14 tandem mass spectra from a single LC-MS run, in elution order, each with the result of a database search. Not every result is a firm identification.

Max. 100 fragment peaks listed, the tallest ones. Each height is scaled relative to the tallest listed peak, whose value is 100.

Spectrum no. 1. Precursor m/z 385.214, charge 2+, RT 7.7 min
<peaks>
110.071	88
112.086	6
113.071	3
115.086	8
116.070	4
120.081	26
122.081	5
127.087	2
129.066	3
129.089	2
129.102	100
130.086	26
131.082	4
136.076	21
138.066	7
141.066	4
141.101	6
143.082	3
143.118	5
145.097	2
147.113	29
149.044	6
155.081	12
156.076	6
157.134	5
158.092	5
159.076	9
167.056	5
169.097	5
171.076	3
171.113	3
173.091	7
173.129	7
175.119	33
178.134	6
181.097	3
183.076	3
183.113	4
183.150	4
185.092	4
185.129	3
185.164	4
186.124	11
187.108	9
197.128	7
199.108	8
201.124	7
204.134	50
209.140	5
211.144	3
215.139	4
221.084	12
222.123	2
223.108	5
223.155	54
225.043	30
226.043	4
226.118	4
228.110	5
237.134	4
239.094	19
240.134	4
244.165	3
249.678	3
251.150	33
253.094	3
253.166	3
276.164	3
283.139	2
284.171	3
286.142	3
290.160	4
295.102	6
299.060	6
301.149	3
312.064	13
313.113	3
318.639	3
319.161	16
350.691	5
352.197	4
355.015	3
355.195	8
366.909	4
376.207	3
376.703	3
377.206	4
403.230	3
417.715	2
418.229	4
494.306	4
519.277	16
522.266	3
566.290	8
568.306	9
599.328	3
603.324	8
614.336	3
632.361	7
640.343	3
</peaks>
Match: HITVDGK
Probability correct: 99%
Close rivals: none
Assigned peaks:
imm(H): 110.071
y1-H2O: 129.102
y1-NH3: 130.086
y1: 147.113
y2-H2O: 186.124
y2-NH3: 187.108
y2: 204.134
a2: 223.155
b2: 251.150
y3-H2O: 301.149
y3: 319.161
b3: 352.197
parent-H2O²⁺: 376.207
parent-NH3²⁺: 376.703
y4: 418.229
y5: 519.277
b5: 566.290
y6: 632.361

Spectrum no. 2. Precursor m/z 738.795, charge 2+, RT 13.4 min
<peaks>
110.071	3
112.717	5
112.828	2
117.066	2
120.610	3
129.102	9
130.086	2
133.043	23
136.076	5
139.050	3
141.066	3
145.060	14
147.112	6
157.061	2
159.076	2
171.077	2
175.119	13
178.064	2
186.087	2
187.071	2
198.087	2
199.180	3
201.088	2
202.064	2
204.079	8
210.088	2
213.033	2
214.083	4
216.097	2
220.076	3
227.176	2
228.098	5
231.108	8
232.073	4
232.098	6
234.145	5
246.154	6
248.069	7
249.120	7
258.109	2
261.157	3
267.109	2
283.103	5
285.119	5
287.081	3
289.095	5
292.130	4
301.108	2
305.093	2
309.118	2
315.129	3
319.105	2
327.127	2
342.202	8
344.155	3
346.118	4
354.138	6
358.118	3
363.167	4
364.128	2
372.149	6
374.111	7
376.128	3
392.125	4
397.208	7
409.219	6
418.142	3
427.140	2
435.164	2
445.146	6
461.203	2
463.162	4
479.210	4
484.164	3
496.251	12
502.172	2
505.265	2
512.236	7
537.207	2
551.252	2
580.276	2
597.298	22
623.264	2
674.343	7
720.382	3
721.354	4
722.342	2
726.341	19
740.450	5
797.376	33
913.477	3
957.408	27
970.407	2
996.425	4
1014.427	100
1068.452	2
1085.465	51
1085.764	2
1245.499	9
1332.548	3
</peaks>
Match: SGSC(cam)AGC(cam)AETSYAR
Probability correct: 99%
Close rivals: none
Assigned peaks:
a2: 117.066
imm(C(cam)): 133.043
imm(Y): 136.076
b2: 145.060
y1: 175.119
internal AE: 201.088
internal C(cam)A-CO: 204.079
b3-H2O: 214.083
internal SC(cam)-CO: 220.076
internal C(cam)A: 232.073
y2: 246.154
internal SC(cam): 248.069
internal GSC(cam)-H2O: 287.081
internal C(cam)AG: 289.095
internal GSC(cam): 305.093
internal SC(cam)A: 319.105
a4: 364.128
b4-H2O: 374.111
internal GSC(cam)A: 376.128
b4: 392.125
y3: 409.219
internal GC(cam)AE: 418.142
a5: 435.164
b5-H2O: 445.146
b5: 463.162
y8²⁺: 479.210
y4: 496.251
b6-H2O: 502.172
y5-NH3: 580.276
y5: 597.298
y6: 726.341
y7: 797.376
y8: 957.408
y9-H2O: 996.425
y9: 1014.427
y10: 1085.465
y11: 1245.499

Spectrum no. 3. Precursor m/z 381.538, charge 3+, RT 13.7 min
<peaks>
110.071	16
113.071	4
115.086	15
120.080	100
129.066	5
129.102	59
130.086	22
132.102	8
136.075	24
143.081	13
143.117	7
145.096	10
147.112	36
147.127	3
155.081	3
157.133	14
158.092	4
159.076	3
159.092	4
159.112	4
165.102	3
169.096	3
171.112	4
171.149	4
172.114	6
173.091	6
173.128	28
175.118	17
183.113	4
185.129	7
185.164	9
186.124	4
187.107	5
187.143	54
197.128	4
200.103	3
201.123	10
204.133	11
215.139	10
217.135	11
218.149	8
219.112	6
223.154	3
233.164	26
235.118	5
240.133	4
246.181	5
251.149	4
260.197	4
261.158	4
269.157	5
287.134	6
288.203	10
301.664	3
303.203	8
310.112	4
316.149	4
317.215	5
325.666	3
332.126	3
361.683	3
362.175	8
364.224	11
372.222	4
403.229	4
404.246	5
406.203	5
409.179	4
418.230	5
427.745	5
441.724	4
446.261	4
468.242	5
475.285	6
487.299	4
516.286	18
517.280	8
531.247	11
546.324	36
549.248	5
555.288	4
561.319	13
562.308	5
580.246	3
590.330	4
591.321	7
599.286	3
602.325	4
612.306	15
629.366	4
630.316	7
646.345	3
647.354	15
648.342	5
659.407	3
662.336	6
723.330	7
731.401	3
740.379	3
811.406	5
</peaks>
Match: FIAAQGHDVGK
Probability correct: 99%
Close rivals: none
Assigned peaks:
imm(H): 110.071
imm(F): 120.080
y1-H2O: 129.102
y1-NH3: 130.086
y1: 147.112
y2-H2O: 186.124
y2-NH3: 187.107
y2: 204.133
a2: 233.164
b2: 261.158
y3: 303.203
internal GHD: 310.112
y7-H2O²⁺: 361.683
y7-NH3²⁺: 362.175
b4: 403.229
y8²⁺: 406.203
internal GHDV: 409.179
y4: 418.230
y9²⁺: 441.724
y5: 555.288
y6: 612.306
y7-NH3: 723.330
y7: 740.379
y8: 811.406

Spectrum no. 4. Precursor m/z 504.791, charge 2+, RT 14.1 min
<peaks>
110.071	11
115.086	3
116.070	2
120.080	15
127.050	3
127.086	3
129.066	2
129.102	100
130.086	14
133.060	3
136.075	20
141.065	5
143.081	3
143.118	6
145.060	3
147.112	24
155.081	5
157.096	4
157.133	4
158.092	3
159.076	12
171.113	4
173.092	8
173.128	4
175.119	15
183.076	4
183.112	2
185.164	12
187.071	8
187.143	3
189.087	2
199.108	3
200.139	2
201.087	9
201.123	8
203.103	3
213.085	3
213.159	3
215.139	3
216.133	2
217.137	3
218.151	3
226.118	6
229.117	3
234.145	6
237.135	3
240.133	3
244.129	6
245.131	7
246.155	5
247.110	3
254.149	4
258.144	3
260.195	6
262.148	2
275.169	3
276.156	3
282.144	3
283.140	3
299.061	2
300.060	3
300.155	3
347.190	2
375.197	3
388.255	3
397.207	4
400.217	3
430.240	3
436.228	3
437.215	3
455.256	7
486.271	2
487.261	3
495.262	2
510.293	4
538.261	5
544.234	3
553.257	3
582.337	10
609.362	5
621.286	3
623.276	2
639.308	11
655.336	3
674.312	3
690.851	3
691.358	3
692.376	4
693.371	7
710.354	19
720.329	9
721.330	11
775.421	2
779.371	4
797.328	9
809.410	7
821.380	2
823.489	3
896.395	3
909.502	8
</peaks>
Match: VGDKVIYSK
Probability correct: 99%
Close rivals: none
Assigned peaks:
a2: 129.102
y1-NH3: 130.086
imm(Y): 136.075
y1: 147.112
b2: 157.096
y2-H2O: 216.133
y2: 234.145
a3: 244.129
y3: 397.207
b4: 400.217
y8²⁺: 455.256
y4: 510.293
y5: 609.362
b7: 775.421
y8: 909.502

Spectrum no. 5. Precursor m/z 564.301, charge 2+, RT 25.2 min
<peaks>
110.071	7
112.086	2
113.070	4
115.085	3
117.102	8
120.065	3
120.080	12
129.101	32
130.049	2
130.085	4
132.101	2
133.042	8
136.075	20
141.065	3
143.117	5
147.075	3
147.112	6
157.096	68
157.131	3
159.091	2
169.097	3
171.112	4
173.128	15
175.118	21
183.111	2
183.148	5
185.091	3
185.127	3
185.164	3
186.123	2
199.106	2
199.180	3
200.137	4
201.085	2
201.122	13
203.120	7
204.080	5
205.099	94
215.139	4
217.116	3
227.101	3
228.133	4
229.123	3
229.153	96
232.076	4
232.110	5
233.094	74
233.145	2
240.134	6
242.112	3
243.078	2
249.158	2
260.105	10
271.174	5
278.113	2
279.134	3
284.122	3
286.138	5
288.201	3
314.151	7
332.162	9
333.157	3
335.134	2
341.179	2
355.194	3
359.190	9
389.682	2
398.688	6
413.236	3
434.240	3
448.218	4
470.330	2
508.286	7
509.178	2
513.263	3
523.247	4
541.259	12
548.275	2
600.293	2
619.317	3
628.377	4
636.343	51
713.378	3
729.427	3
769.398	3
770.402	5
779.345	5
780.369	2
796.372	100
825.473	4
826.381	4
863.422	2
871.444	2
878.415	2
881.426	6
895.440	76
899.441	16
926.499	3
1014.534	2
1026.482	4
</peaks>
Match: TKEPGSLGEPL
Probability correct: 85%
Close rivals: none
Assigned peaks:
y1: 132.101
y2: 229.153
b3-H2O: 341.179
b3: 359.190
b5: 513.263
b6: 600.293
b7: 713.378
y8: 769.398
b8: 770.402
a9: 871.444
b9-H2O: 881.426
b9: 899.441

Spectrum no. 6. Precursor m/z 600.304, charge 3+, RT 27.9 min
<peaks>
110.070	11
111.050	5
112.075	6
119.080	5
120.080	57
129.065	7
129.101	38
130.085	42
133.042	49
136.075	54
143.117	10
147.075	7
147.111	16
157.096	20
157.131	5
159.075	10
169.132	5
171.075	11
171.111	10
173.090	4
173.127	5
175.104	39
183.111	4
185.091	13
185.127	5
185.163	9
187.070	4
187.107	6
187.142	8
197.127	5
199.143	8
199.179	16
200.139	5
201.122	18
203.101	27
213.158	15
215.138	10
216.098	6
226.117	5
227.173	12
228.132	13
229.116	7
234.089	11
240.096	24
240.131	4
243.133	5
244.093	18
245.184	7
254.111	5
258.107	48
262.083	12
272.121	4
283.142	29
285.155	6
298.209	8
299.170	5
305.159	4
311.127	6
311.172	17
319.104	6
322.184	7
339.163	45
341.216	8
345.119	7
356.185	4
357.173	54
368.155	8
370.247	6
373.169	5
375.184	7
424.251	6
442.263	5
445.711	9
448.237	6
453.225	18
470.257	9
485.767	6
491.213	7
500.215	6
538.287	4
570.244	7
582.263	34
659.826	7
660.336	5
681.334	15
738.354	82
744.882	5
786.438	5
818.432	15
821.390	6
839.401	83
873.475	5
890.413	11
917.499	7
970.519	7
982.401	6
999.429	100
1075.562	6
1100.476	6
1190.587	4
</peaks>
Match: FYGLGADGTVGANKN(deam)SVK
Probability correct: 85%
Close rivals: FYGLGADGTVGAN(deam)KNSVK (prob. 5%)
Assigned peaks for the leading candidate:
imm(F): 120.080
y1-H2O: 129.101
y1-NH3: 130.085
imm(Y): 136.075
y1: 147.111
a2: 283.142
b3: 368.155
y4: 448.237
y11²⁺: 538.287
y14²⁺: 659.826
y16²⁺: 744.882
y8: 818.432
y9: 917.499
y11: 1075.562
y12: 1190.587

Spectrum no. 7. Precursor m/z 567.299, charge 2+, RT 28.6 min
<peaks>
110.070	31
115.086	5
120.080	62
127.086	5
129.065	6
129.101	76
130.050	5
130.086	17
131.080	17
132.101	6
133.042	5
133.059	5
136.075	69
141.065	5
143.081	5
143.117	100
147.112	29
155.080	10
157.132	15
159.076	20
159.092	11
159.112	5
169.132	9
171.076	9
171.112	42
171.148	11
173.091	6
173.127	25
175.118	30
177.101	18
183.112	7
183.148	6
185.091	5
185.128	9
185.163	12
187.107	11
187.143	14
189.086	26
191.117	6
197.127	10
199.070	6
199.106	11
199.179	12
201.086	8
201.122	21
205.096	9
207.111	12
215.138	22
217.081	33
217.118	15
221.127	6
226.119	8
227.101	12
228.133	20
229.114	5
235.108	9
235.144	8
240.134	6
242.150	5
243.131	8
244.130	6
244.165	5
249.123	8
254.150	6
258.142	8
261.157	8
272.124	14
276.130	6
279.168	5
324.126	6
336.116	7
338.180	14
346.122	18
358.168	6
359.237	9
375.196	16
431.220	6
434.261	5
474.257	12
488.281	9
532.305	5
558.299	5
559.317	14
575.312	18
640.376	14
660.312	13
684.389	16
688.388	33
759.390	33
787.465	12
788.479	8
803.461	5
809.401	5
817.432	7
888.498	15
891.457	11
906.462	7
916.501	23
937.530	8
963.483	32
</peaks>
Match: AVGFAEALNNK
Probability correct: 99%
Close rivals: none
Assigned peaks:
imm(F): 120.080
y1-H2O: 129.101
y1-NH3: 130.086
a2: 143.117
y1: 147.112
b2: 171.112
b3: 228.133
y2-NH3: 244.130
y2: 261.157
internal AEA: 272.124
internal GFA: 276.130
y3-NH3: 358.168
b4: 375.196
y4: 488.281
parent-H2O²⁺: 558.299
y5: 559.317
b8: 759.390
y8: 906.462
y9: 963.483

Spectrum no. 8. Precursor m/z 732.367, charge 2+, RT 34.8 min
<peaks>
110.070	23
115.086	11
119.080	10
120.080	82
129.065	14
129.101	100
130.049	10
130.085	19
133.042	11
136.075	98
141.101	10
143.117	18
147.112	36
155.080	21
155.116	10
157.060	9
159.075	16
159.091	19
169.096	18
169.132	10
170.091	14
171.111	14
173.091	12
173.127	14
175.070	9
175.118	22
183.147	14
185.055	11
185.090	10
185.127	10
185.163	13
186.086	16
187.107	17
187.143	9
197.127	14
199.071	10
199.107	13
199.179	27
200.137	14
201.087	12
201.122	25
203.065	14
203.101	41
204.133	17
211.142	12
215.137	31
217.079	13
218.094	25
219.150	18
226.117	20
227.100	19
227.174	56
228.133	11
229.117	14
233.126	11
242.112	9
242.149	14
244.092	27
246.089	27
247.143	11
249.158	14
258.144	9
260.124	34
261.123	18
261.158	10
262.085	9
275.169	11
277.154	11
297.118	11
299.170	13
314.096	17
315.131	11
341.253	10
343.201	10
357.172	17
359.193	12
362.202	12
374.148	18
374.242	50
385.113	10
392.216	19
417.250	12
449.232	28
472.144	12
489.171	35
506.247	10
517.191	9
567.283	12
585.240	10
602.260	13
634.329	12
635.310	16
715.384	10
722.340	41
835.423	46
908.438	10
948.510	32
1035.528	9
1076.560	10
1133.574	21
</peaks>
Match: NSEGQIISWSSAGK
Probability correct: 90%
Close rivals: none
Assigned peaks:
y1-H2O: 129.101
y1-NH3: 130.085
y1: 147.112
imm(W): 159.091
b2-NH3: 185.055
y2-NH3: 187.107
y2: 204.133
y3-NH3: 258.144
y3: 275.169
b3-NH3: 314.096
y4: 362.202
y5: 449.232
y6: 635.310
y7: 722.340
y8: 835.423
y9: 948.510
y10: 1076.560
y11: 1133.574

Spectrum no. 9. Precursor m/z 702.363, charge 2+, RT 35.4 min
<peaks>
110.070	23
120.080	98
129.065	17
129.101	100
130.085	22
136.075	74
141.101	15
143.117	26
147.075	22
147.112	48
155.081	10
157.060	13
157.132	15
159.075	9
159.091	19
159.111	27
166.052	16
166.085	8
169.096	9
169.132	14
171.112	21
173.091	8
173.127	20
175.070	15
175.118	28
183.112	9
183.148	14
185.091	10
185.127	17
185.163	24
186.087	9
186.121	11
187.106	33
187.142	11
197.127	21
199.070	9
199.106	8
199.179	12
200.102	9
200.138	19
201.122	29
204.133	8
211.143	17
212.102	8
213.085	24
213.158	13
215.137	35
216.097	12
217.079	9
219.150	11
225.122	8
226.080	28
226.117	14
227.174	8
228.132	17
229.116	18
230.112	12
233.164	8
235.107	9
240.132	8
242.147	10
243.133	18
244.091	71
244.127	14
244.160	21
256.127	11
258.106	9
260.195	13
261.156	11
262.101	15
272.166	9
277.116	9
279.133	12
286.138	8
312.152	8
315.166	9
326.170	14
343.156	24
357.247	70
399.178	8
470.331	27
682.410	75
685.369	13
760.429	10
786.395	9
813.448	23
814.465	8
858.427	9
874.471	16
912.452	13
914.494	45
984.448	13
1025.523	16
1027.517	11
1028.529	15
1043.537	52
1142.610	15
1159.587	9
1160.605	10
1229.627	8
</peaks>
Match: no peptide assigned

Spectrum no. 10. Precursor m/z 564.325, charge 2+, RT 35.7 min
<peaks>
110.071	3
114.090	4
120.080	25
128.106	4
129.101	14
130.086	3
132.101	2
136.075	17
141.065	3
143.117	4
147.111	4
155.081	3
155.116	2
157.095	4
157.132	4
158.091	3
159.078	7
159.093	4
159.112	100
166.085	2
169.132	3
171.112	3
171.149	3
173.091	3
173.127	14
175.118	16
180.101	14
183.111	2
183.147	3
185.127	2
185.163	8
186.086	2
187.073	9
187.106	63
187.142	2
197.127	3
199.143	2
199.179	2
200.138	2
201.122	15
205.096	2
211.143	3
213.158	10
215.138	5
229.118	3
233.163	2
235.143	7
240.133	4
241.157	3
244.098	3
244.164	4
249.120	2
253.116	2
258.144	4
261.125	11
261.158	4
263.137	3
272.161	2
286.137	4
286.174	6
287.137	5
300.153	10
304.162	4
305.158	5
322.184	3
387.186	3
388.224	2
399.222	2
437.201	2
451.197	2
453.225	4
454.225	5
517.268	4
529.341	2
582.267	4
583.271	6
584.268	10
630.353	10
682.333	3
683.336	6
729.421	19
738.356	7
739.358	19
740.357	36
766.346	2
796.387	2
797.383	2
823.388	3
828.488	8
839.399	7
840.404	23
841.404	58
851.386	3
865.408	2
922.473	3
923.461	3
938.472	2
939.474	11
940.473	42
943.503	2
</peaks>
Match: GELVVLENVR
Probability correct: 85%
Close rivals: none
Assigned peaks:
y1-NH3: 158.091
a2: 159.078
y1: 175.118
b2: 187.073
a3: 272.161
b3: 300.153
y3: 388.224
b4: 399.222
y4: 517.268
y5: 630.353
y6: 729.421
y7: 828.488

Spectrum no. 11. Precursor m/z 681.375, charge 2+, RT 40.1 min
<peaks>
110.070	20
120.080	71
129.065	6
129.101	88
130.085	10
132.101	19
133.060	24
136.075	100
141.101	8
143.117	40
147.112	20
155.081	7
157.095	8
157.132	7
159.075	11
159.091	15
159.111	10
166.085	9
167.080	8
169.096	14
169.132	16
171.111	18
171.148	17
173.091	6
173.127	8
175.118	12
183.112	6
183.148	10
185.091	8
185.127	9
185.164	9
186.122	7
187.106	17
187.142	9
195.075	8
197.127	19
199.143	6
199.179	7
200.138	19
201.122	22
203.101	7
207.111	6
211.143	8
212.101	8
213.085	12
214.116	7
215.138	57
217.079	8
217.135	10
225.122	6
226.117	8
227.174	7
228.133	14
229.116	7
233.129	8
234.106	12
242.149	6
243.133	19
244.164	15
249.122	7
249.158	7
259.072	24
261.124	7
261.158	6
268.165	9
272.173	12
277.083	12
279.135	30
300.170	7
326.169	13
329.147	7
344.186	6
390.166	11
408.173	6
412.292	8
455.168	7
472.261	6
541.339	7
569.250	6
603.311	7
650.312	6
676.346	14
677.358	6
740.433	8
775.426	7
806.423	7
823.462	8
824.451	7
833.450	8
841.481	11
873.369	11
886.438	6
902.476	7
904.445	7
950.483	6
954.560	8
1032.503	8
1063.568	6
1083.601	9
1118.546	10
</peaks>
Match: GLKLEQATIEM(ox)L
Probability correct: 40%
Close rivals: GLKLEQATLEM(ox)L (prob. 40%)
Assigned peaks for the leading candidate:
y1: 132.101
a2: 143.117
b2: 171.111
y2-CH4SO: 215.138
y2-H2O: 261.124
y2: 279.135
y3-H2O: 390.166
y3: 408.173
b4: 412.292
b5: 541.339
b7: 740.433
b8-H2O: 823.462
b8-NH3: 824.451
b8: 841.481
b9: 954.560
b10: 1083.601

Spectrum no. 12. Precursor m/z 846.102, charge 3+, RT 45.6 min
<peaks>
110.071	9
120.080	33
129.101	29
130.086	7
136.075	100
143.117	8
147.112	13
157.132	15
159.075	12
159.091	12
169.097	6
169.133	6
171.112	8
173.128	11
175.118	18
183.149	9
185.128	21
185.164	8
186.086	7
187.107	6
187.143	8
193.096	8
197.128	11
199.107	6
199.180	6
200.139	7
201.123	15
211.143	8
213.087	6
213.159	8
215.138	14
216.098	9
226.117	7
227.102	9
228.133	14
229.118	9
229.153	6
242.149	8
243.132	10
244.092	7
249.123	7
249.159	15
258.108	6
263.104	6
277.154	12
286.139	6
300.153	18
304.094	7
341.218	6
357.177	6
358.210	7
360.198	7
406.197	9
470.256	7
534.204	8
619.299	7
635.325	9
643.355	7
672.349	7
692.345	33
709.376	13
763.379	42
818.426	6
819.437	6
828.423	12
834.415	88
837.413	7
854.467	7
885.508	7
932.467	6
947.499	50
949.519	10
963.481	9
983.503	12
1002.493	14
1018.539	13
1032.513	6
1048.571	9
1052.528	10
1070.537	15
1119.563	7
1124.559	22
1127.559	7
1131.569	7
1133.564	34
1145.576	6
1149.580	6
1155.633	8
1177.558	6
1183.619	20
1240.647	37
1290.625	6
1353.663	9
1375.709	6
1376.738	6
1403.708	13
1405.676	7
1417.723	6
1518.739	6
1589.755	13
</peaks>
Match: LADIGRVEESLGYN(deam)AIAAGFQGQR
Probability correct: 95%
Close rivals: none
Assigned peaks:
imm(F): 120.080
imm(Y): 136.075
internal IG-CO: 143.117
a2: 157.132
internal IG: 171.112
internal SL-CO: 173.128
y1: 175.118
b2: 185.128
internal QG: 186.086
internal SL: 201.123
internal DI: 229.118
internal DIG: 286.139
b3: 300.153
internal ADIG: 357.177
y3: 360.198
b5: 470.256
y5: 635.325
y6: 692.345
y7: 763.379
y8: 834.415
b8: 854.467
y9: 947.499
b9: 983.503
y10: 1018.539
b10-H2O: 1052.528
b10: 1070.537
y11: 1133.564
a11: 1155.633
b11: 1183.619
b12: 1240.647
y13: 1353.663
a13: 1375.709
b13: 1403.708
b14: 1518.739
b15: 1589.755

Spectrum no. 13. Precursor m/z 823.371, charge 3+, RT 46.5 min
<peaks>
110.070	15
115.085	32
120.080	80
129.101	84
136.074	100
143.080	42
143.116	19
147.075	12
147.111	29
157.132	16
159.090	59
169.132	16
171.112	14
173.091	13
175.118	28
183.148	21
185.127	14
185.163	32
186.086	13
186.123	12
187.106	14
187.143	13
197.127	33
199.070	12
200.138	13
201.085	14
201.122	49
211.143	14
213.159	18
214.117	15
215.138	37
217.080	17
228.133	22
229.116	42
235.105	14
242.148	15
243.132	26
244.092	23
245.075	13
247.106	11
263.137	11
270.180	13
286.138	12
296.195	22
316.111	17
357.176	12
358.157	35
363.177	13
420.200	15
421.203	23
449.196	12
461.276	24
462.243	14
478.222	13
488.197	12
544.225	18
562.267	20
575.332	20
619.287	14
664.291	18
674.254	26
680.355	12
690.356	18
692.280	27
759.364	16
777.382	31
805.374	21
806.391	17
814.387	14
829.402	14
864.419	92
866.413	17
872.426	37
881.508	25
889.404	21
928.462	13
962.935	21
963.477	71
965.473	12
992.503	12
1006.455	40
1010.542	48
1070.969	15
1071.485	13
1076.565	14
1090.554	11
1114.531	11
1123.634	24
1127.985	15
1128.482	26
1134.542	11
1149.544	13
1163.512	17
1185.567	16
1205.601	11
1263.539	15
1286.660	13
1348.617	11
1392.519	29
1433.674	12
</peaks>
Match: AAASESFGYNEDQIVSSDVIGMR and a sodium ion in place of a proton (+21.982 Da), position not fixed by the fragments
Probability correct: 90%
Close rivals: none
Assigned peaks:
a2: 115.085
imm(F): 120.080
imm(Y): 136.074
b2: 143.080
y1: 175.118
a3: 186.123
b3: 214.117
internal VIG: 270.180
internal DQI: 357.176
y3: 363.177
y5: 575.332
b7: 664.291
y6: 690.356
y7-H2O: 759.364
y7: 777.382
y8: 864.419
y9: 963.477
y10: 1076.565
y20²⁺: 1127.985
y20²⁺ 13C: 1128.482
y21²⁺: 1163.512
b13: 1392.519

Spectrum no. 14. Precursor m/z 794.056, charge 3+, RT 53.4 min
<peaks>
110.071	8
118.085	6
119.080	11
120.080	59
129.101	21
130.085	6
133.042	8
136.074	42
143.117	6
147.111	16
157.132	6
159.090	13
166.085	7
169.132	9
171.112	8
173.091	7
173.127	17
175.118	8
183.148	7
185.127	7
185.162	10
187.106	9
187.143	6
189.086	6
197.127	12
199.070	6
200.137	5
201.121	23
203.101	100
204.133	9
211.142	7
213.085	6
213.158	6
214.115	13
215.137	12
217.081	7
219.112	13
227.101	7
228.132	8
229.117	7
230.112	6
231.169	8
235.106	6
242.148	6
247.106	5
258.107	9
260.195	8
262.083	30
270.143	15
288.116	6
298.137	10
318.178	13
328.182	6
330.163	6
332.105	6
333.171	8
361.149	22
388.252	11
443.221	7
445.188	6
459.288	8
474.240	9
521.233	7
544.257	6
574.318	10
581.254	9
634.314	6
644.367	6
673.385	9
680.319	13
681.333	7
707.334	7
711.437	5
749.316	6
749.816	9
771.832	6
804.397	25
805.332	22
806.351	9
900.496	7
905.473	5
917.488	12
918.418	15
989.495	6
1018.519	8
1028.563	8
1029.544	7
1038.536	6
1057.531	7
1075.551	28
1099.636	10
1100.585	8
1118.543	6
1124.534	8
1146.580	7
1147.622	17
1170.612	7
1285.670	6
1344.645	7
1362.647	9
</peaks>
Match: TC(cam)VITDDIVDTAGTLC(cam)NAAGALK picked at isotope +1
Probability correct: 99%
Close rivals: none
Assigned peaks:
y1-H2O: 129.101
y1-NH3: 130.085
imm(C(cam)): 133.042
y1: 147.111
internal TAG: 230.112
internal GAL: 242.148
y2: 260.195
b2: 262.083
internal DTA: 288.116
internal DIV: 328.182
internal ITD: 330.163
internal TDD: 332.105
b3: 361.149
y4: 388.252
internal ITDD: 445.188
y5: 459.288
b4: 474.240
y7: 644.367
y8: 804.397
b7: 805.332
y9: 917.488
b8: 918.418
y10: 1018.519
y11-H2O: 1057.531
y11: 1075.551
y12: 1146.580
y14-H2O: 1344.645
y14: 1362.647

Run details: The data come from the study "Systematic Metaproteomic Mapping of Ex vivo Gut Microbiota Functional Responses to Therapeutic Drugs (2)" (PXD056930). Experimental condition: organism: human gut metagenome; material: feces (ex vivo cultured gut microbiota). Cleavage enzyme: trypsin. Fragmentation was carried out by HCD, with Orbitrap Exploris 480 as the instrument.